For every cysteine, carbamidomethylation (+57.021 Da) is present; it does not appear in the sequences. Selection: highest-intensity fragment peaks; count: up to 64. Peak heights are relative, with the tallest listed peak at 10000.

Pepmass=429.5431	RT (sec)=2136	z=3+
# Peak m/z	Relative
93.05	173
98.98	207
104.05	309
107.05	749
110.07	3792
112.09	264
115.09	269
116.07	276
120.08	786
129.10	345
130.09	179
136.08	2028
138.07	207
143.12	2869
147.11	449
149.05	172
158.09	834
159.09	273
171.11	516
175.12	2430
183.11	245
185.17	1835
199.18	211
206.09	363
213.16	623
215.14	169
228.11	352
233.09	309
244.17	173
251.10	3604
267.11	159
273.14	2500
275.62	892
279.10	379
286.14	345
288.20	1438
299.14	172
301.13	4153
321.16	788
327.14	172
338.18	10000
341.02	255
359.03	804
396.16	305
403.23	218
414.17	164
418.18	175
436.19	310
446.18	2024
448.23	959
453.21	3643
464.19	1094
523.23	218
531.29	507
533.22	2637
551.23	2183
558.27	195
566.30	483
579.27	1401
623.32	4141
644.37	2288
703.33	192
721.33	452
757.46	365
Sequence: HYYSIGIDYR
Confidence: 99%
Modifications: none; Elemental formula: C60H83N15O17; Share of listed intensity explained: 74%; Bonds covered: 8 of 9; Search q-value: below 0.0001; From protein: MPN domain-containing protein (FUG_LOCUS258136, A0A2H3HNF8); Residues: 202-211; Measured neutral mass: 1285.607 Da
Peak labels: Imm-H at 110.07, Imm-R-NH3 at 112.09, Imm-Y at 136.08, int IG-CO at 143.12, y1-NH3 at 158.09, int IG at 171.11, y1 at 175.12, int YS-H2O at 233.09, int YS at 251.10, b4-H2O(2+) at 267.11, a2 at 273.14, int DY at 279.10, int GID at 286.14, b2 at 301.13, y2-NH3 at 321.16, y2 at 338.18, int YYS-H2O at 396.16, int YYS at 414.17, y3-NH3 at 436.19, b3-H2O at 446.18, y3 at 453.21, b3 at 464.19, a4 at 523.23, b4-H2O at 533.22, b4 at 551.23, y4 at 566.30, y5 at 623.32, b6 at 721.33

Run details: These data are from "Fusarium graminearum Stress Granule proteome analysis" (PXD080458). Taxonomy: Fusarium graminearum. Conditions of this sample: extract: stress granule-enriched fraction. Proteins were cut into peptides with trypsin. Instrument used: Q Exactive.